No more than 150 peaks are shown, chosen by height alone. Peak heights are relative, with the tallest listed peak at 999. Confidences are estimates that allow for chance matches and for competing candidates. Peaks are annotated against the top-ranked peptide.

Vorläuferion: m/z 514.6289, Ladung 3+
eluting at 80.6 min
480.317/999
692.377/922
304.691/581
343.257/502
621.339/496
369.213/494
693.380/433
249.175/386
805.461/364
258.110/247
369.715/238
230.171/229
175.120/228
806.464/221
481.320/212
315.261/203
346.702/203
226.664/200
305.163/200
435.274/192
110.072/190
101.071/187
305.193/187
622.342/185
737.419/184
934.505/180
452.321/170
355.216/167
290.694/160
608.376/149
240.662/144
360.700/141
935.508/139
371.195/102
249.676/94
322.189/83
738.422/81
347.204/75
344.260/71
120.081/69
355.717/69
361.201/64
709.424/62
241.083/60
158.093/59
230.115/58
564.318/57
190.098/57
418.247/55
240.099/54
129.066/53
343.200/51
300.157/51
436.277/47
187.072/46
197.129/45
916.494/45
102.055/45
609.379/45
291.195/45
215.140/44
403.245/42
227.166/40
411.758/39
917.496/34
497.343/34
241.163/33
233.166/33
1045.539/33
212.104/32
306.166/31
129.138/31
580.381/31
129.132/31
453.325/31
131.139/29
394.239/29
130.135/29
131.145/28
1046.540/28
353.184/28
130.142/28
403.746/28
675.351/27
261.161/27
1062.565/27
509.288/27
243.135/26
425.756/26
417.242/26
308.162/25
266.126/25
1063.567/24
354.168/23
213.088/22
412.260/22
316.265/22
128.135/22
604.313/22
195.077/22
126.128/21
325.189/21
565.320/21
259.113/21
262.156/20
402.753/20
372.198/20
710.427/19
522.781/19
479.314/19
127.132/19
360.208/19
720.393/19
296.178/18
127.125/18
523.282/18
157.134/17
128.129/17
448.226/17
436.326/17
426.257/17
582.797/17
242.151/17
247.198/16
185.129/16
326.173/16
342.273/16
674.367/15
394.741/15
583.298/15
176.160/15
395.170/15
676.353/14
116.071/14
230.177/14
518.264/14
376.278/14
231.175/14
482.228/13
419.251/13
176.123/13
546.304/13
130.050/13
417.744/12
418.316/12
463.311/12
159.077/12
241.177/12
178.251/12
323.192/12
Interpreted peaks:
y1 +R 175.120
y2 +F 322.189
y3 +I 435.274
y4 +E 564.318
y5 +G 621.339
y6 +A 692.377
y7 +I 805.461
y8 +E 934.505
y9 +Q 1062.565
b1 +[TMT6plex]-I 343.257
b2 +H 480.317
b2 2+ 240.662
b3 +Q 608.376
b3 2+ 304.691
b4 +E 737.419
b4 2+ 369.213
b5 2+ +I 425.756
y1-NH3 158.093
y2-NH3 305.163
y3-NH3 418.247
y4-H2O 546.304
y5-NH3 604.313
y6-H2O 674.367
y6-NH3 675.351
y8-H2O 916.494
y9-NH3 1045.539
y9-H2O 2+ 522.781
b3-NH3 2+ 296.178
b4-NH3 720.393
b4-H2O 2+ 360.208
b4-NH3 2+ 360.700
b5-NH3 2+ 417.242
a1 315.261
a2 452.321
a3 580.381
a4 709.424
int. AG 129.066
int. IA-CO 157.134
int. GE-CO 159.077
int. IA 185.129
int. GE 187.072
int. EI-CO 215.140
int. QE-CO 230.115
int. IF-CO 233.166
int. QE-H2O 240.099
int. IAG 242.151
int. EI 243.135
int. QE 258.110
int. IF 261.161
int. HQ 266.126
int. GEI 300.157
int. QEI-H2O 353.184
int. QEI 371.195
int. HQE 395.170
Imm-Q 101.071
Imm-E 102.055
Imm-H 110.072
Imm-F 120.081
tag ion 230.171
tag reporter 126.128
tag reporter 127.125
tag reporter 127.132
tag reporter 128.129
tag reporter 128.135
tag reporter 129.132
tag reporter 129.138
tag reporter 130.135
tag reporter 130.142
tag reporter 131.139
tag reporter 131.145
y1 iso1 176.123
tag ion iso1 231.175
b2 2+ iso1 241.163
int. QE iso1 259.113
b3 2+ iso1 305.193
y2-NH3 iso1 306.166
a1 iso1 316.265
y2 iso1 323.192
b1 iso1 344.260
b4-NH3 2+ iso1 361.201
b4 2+ iso1 369.715
int. QEI iso1 372.198
b5-NH3 2+ iso1 417.744
y3-NH3 iso1 419.251
b5 2+ iso1 426.257
y3 iso1 436.277
a2 iso1 453.325
b2 iso1 481.320
y9-H2O 2+ iso1 523.282
y4 iso1 565.320
b3 iso1 609.379
y5 iso1 622.342
y6-NH3 iso1 676.353
y6 iso1 693.380
a4 iso1 710.427
b4 iso1 738.422
y7 iso1 806.464
y8-H2O iso1 917.496
y8 iso1 935.508
y9-NH3 iso1 1046.540
y9 iso1 1063.567
Suggested sequence: [TMT6plex]-IHQEIAGEIFR - 0.99
Modified residues: a TMT 6/10/11-plex tag on the N-terminus
Elemental formula: C67[13C]4H113N18[15N]O19
Explained intensity: 82%
Cleavages seen: 10 of 10
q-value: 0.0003
Source protein: Putative restriction endonuclease domain-containing protein (Dhaf_4198, B8FTW3)
Location: 49-59
Order taken from the database: none

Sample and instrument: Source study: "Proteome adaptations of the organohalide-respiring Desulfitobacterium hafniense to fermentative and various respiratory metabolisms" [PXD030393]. The biological source of the sample is Desulfitobacterium hafniense DCB-2. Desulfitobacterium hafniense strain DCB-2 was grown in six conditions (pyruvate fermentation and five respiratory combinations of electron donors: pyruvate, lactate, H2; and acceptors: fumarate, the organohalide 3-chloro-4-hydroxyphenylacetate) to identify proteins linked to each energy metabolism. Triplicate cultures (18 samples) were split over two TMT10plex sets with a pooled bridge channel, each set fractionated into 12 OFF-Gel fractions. Conditions of this sample: strain: DCB-2; material: cells; extract: OFF-Gel peptide fraction; fraction: 05. Proteolysis was carried out with trypsin. Setup: Orbitrap Fusion Lumos, HCD.